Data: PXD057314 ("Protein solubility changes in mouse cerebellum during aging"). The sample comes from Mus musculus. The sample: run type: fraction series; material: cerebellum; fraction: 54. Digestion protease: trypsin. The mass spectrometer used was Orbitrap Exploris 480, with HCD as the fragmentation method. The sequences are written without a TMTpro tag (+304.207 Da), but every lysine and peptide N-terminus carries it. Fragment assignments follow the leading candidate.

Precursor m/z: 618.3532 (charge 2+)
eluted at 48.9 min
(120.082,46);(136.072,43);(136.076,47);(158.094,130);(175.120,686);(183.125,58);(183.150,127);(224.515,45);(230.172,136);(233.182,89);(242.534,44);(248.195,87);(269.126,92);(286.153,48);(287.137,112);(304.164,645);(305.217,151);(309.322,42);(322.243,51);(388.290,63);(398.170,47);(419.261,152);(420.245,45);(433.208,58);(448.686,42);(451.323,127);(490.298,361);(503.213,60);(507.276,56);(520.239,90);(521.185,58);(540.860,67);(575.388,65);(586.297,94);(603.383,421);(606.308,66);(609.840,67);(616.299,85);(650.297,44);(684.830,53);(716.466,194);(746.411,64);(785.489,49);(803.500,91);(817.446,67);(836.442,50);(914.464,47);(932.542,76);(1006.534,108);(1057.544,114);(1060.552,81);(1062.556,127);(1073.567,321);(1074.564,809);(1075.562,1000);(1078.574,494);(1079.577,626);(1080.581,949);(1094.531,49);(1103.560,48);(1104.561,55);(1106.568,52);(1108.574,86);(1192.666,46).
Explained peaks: [(175.120, "y1"), (304.164, "y2"), (433.208, "y3"), (520.239, "y4"), (746.411, "y6"), (817.446, "y7"), (419.261, "b1"), (490.298, "b2"), (603.383, "b3"), (716.466, "b4"), (803.500, "b5"), (932.542, "b6"), (158.094, "y1-NH3"), (286.153, "y2-H2O"), (287.137, "y2-NH3"), (503.213, "y4-NH3"), (616.299, "y5-NH3"), (785.489, "b5-H2O"), (575.388, "a3"), (609.840, "precursor-NH3 2+"), (305.217, "whole tag")]
Call: NALLSEER
Confidence: 99%
Other contenders: none in contention
PTMs: only the fixed ones | Mass error: +6.2 ppm | Bonds covered: 7 of 7 | Measured neutral mass: 1234.692 Da